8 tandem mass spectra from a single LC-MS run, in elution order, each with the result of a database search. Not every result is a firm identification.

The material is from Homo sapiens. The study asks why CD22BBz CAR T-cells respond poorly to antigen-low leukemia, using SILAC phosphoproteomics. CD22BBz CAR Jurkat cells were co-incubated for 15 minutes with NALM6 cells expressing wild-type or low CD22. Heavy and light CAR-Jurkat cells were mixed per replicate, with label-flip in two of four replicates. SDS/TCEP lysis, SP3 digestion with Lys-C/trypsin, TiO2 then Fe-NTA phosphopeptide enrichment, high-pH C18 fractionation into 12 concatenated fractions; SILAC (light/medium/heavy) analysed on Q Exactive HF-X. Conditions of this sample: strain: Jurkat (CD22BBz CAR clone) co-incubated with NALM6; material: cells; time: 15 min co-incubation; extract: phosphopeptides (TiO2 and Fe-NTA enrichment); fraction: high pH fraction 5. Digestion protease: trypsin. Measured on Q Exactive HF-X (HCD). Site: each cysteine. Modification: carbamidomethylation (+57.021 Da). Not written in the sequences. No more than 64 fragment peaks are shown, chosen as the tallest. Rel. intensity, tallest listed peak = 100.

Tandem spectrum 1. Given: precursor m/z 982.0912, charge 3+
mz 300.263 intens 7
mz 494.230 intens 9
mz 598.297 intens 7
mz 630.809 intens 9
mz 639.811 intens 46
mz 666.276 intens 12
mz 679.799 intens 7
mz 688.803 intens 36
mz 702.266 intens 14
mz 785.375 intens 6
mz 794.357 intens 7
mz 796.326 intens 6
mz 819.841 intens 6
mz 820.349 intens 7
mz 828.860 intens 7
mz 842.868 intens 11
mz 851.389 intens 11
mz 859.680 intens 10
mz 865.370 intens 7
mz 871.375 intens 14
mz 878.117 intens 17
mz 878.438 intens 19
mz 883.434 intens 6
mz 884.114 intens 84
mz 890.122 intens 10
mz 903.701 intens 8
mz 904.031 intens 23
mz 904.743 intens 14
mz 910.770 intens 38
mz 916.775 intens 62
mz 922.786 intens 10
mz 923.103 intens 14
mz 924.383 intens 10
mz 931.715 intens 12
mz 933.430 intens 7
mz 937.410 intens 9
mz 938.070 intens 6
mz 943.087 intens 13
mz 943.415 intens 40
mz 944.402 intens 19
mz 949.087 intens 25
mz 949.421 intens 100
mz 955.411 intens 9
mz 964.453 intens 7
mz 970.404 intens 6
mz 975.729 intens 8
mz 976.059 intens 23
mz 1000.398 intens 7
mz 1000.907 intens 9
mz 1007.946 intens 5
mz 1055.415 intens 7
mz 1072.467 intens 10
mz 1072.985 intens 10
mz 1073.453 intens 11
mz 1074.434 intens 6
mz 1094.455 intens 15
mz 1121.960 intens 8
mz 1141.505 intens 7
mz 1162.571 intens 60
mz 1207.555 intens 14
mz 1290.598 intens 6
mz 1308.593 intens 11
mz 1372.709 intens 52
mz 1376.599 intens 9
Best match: LREQGTES(ph)RS(ph)ST(ph)PLPTISSSAENTR
Confidence: very low
Competing matches: LREQGTES(ph)RSS(ph)T(ph)PLPTISSSAENTR, very low; LREQGTESRS(ph)S(ph)T(ph)PLPTISSSAENTR, very low; LREQGT(ph)ESRS(ph)ST(ph)PLPTISSSAENTR, very low
Labelled peaks (top candidate):
949.421	precursor-98(3+)
1162.571	y11
1372.709	y13
842.868	b14-98(2+)
851.389	y8
933.430	y17-98(2+)
964.453	y9
883.434	b8-98

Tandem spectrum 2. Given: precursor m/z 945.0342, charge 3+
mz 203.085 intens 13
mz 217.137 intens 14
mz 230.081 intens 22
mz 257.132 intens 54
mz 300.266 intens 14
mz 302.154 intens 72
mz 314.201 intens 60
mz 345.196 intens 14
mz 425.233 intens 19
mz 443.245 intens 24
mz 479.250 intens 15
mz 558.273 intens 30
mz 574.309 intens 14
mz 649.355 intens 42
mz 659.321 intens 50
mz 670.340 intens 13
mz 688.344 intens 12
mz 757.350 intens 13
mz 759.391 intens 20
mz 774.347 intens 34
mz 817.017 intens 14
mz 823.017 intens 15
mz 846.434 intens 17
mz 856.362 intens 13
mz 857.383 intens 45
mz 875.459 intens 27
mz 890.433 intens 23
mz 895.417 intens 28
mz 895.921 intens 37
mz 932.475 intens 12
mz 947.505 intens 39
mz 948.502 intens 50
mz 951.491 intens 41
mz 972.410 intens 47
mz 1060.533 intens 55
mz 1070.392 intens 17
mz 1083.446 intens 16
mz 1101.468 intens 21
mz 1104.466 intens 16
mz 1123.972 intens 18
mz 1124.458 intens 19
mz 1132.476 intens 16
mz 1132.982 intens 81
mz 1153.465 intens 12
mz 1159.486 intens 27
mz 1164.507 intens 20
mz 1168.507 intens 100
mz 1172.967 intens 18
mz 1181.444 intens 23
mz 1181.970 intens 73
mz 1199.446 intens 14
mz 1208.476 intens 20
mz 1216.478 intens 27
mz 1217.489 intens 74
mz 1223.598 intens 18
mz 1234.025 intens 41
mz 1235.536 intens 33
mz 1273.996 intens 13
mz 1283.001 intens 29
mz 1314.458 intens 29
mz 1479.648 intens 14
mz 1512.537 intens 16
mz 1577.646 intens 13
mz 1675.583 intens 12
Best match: GLMAGGR(+6)PEGQYS(ph)EDEDT(ph)DTDEYK(+4)
Confidence: high
Labelled peaks:
1217.489	y21-98(2+)
1181.970	y20-98(2+)
302.154	b3
314.201	y2
1060.533	b11
659.321	y5
972.410	y8-98
857.383	y7-98
649.355	b7
774.347	y6
558.273	y4
1283.001	y22-98(2+)
1314.458	y10
1216.478	y10-98
875.459	b9
443.245	y3
425.233	y3-18
1223.598	b12
1070.392	y8
1512.537	y12-98
203.085	int(MA)
1675.583	y13-98
1153.465	y19-98(2+)
932.475	b10

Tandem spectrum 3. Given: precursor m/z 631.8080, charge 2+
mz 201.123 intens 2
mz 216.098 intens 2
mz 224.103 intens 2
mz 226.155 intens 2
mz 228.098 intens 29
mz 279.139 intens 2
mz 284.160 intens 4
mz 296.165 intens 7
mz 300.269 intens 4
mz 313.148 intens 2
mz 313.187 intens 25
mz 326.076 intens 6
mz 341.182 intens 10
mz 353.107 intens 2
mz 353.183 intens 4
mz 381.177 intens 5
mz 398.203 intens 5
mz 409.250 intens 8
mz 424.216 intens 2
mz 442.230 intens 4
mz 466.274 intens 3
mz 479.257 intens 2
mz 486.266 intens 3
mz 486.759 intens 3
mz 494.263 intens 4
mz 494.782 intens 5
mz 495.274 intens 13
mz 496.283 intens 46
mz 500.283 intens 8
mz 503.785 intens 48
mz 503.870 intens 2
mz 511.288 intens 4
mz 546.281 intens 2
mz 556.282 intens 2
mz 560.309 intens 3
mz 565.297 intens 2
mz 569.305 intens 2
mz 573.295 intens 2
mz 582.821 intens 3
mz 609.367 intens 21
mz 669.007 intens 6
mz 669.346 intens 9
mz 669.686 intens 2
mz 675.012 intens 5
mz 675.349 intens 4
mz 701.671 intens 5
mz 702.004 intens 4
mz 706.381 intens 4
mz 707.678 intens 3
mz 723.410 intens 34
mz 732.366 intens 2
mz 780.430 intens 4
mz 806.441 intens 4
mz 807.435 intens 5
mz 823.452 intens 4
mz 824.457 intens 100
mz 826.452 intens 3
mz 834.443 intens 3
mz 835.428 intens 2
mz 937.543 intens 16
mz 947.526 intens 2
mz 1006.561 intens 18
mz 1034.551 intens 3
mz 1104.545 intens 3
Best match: SAS(ph)ITNLSLDR(+6)
Confidence: high
Labelled peaks:
824.457	y7
503.785	y9-98(2+)
496.283	y4
723.410	y6
228.098	b3-98
609.367	y5
1006.561	y9-98
937.543	y8
341.182	b4-98
409.250	y3
296.165	y2
326.076	b3
807.435	y7-17
442.230	b5-98
806.441	y7-18
706.381	y6-17
582.821	precursor-98(2+)
1104.545	y9
279.139	y2-17
479.257	y4-17
216.098	int(TN)
201.123	int(LS)

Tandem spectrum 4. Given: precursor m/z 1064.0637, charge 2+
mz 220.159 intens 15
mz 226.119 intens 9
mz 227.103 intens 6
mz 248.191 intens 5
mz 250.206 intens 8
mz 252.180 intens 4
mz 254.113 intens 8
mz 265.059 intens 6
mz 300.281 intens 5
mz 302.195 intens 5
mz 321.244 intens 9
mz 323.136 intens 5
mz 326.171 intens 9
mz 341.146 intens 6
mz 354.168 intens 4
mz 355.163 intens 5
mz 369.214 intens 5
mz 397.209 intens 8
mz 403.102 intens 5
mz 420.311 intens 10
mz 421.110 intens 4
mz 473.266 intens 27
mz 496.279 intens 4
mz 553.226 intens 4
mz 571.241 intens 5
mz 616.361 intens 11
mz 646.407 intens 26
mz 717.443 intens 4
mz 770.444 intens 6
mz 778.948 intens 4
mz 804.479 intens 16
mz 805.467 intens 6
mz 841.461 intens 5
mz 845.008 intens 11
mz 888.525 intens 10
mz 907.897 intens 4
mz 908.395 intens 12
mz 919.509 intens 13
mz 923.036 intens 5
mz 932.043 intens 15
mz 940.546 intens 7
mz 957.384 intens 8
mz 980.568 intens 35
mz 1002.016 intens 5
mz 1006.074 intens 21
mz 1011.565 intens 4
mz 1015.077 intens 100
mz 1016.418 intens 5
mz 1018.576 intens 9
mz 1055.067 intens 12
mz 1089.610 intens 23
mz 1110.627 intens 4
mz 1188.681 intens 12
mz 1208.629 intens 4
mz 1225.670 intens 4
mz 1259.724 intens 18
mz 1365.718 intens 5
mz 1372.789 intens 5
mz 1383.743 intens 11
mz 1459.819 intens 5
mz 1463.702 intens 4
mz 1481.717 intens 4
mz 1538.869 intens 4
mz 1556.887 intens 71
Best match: S(ph)PSSK(+4)PSLAVAVDSAPEVAVK(+4)
Confidence: high
Labelled peaks:
1015.077	precursor-98(2+)
1556.887	y16
980.568	y20(2+)
473.266	b5-98
646.407	y6
1089.610	y11
1259.724	y13
804.479	y8
220.159	int(SK(+4))
932.043	y19(2+)
919.509	y9
1188.681	y12
1055.067	precursor-18(2+)
845.008	y17(2+)
1383.743	b15-98
420.311	y4
888.525	y18(2+)
321.244	y3
1018.576	y10
326.171	int(PEV)
397.209	int(APEV)
250.206	y2
254.113	b3-98
940.546	b10-98
770.444	b8-98
341.146	b4-98
227.103	int(PE)
265.059	b2
1372.789	y14
841.461	b9-98
369.214	int(PSLA)
571.241	b5
923.036	y19-18(2+)
1459.819	y15
1481.717	b15
1538.869	y16-18
717.443	y7
1208.629	b12
1225.670	b13-98
496.279	int(PEVAV)
421.110	b4-18
1463.702	b15-18
778.948	y16(2+)
553.226	b5-18
1011.565	b11-98

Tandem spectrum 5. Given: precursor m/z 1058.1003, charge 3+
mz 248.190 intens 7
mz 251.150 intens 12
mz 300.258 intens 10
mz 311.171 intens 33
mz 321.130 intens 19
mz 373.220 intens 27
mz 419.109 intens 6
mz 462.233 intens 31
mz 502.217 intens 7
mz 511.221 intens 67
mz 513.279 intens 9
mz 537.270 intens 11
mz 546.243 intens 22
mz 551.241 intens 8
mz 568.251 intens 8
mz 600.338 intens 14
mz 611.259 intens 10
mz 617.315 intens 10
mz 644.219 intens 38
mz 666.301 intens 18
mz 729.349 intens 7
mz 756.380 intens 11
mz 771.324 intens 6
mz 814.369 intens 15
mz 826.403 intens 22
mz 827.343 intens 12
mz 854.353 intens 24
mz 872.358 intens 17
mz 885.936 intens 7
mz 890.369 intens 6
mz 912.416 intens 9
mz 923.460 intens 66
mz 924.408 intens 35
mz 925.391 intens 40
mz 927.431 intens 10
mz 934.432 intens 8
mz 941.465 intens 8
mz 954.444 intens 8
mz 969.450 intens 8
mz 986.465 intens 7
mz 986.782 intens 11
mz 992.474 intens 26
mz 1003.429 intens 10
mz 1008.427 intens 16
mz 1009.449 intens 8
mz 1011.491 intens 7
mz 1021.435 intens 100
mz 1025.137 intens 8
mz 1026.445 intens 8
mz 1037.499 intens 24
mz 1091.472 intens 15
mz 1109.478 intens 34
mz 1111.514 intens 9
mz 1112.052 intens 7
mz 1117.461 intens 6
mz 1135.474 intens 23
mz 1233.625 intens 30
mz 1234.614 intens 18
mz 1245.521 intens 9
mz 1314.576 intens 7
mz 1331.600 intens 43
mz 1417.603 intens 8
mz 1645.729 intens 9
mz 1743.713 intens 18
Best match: HGGS(ph)PQPLATT(ph)PLS(ph)QEPVNPPSEAS(ph)PTR
Confidence: fairly high
Labelled peaks:
1021.435	y9
511.221	y9(2+)
923.460	y9-98
1331.600	y12
925.391	b9
644.219	b6
1109.478	b11-98
311.171	int(PVN)
462.233	y9-98(2+)
1233.625	y12-98
373.220	y3
854.353	b8
1037.499	y10-98
1135.474	y10
546.243	b6-98
826.403	y8-98
321.130	b4-98
666.301	y12(2+)
1743.713	b16-98
872.358	b16-98(2+)
1008.427	b10-18
827.343	y7
756.380	b8-98
611.259	y5
617.315	y12-98(2+)
1003.429	y9-18
513.279	y5-98
568.251	y10(2+)
934.432	y17-98(2+)
1026.445	b10
1417.603	b13
729.349	y7-98
502.217	y9-18(2+)
1314.576	y12-17
1117.461	y10-18
419.109	b4

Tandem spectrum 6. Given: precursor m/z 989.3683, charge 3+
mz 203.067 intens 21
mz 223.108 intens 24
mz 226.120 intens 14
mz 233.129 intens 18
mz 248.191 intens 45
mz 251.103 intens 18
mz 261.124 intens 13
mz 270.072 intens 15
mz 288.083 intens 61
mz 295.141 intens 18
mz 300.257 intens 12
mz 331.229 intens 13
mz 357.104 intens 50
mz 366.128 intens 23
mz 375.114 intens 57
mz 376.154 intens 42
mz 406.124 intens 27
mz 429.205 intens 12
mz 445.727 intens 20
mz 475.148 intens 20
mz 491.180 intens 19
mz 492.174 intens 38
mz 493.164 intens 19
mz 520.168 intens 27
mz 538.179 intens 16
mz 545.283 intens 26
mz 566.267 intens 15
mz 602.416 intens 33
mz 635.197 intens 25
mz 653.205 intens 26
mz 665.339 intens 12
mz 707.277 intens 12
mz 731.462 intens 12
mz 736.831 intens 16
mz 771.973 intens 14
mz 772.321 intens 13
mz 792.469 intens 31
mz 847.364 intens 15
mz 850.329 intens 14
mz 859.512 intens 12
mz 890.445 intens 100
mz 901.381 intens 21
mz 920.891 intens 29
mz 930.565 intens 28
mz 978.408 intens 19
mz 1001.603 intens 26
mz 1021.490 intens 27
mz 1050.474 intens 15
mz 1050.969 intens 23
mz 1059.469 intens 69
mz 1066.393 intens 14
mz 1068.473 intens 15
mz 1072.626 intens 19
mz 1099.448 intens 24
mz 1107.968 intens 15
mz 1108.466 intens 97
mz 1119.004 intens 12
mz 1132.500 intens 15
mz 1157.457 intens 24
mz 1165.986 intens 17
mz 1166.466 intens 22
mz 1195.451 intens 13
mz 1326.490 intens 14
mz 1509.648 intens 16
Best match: DGDSYDPYDFS(ph)DTEEEMPQVHT(ph)PK(+4)
Confidence: medium
Competing matches: DGDSYDPYDFSDT(ph)EEEMPQVHT(ph)PK(+4), very low
Labelled peaks (top candidate):
890.445	y7
1108.466	y18-98(2+)
288.083	b3
375.114	b4
357.104	b4-18
248.191	y2
376.154	int(YDP)
792.469	y7-98
920.891	y15-98(2+)
520.168	b5-18
1021.490	y8
653.205	b6
635.197	b6-18
1157.457	y18(2+)
223.108	int(SY-28)
366.128	int(DSY)
203.067	int(DS)
445.727	y7(2+)
491.180	int(DPYD)
978.408	y16-98(2+)
233.129	int(PY-28)
251.103	int(SY)
1165.986	y19-98(2+)
538.179	b5
1509.648	y12
270.072	b3-18
847.364	y14-98(2+)
566.267	y4
226.120	int(PQ)
261.124	int(PY)
331.229	y3-98
429.205	y3
665.339	y5

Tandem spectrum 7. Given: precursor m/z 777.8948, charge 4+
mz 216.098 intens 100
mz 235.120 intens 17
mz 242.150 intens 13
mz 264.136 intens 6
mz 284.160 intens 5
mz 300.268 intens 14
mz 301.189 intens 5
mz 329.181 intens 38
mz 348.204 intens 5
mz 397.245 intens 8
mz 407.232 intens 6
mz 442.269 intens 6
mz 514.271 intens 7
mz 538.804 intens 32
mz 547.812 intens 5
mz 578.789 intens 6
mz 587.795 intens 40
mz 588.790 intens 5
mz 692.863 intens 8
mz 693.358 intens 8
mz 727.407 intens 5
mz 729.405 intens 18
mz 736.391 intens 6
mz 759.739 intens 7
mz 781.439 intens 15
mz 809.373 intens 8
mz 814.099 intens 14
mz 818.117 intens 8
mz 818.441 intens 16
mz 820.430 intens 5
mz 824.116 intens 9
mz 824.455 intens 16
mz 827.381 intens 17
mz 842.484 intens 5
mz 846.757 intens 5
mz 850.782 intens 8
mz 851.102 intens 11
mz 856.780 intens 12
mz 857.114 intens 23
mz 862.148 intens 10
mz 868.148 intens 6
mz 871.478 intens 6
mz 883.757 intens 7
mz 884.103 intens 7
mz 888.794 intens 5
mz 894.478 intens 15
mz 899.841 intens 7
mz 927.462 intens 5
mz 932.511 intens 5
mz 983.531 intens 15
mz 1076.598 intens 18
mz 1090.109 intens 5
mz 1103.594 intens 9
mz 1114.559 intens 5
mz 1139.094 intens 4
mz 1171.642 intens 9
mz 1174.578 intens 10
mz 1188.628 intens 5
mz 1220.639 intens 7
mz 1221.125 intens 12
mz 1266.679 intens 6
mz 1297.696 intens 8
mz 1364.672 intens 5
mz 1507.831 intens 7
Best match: TNILQYASTRPPTLS(ph)PIPHIPRS(ph)PYK selected as M+1
Confidence: very low
Competing matches: TNILQYAS(ph)TRPPTLSPIPHIPRS(ph)PYK selected as M+1, very low; TNILQYAST(ph)RPPTLSPIPHIPRS(ph)PYK selected as M+1, very low; TNILQYASTRPPT(ph)LSPIPHIPRS(ph)PYK selected as M+1, very low
Labelled peaks (top candidate):
216.098	b2
587.795	y9(2+)
329.181	b3
538.804	y9-98(2+)
1076.598	y9-98
729.405	y6-98
235.120	int(PH)
827.381	y6
242.150	int(LQ)
1174.578	y9
1103.594	y19-98(2+)
692.863	y11(2+)
809.373	y6-18
1220.639	y21-98(2+)
578.789	y9-18(2+)
442.269	b4
407.232	y3
846.757	y21(3+)
301.189	a3
842.484	y7-98
348.204	int(IPH)
1139.094	y20-98(2+)

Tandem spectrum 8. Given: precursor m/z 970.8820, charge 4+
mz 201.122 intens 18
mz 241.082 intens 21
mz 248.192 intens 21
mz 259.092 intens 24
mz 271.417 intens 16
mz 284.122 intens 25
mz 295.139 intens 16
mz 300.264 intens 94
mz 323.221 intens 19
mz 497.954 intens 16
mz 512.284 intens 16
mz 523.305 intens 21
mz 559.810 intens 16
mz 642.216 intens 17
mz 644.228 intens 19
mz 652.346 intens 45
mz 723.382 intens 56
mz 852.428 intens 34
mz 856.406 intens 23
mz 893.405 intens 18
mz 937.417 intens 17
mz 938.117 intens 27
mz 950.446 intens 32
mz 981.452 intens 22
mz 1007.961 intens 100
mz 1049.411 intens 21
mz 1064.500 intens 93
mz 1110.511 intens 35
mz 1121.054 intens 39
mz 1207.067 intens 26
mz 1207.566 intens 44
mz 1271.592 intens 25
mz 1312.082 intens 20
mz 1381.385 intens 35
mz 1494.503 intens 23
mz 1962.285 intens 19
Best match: MES(ph)EGGADDS(ph)AEEGDLLDDDDNEDR(+6)GDDQLELIK(+4)
Confidence: low
Labelled peaks:
1007.961	y17(2+)
1064.500	y18(2+)
1207.566	y21(2+) iso1
1121.054	y19(2+)
950.446	y16(2+)
938.117	y33(4+)
1207.067	y21(2+)
1271.592	y22(2+)
644.228	b7-98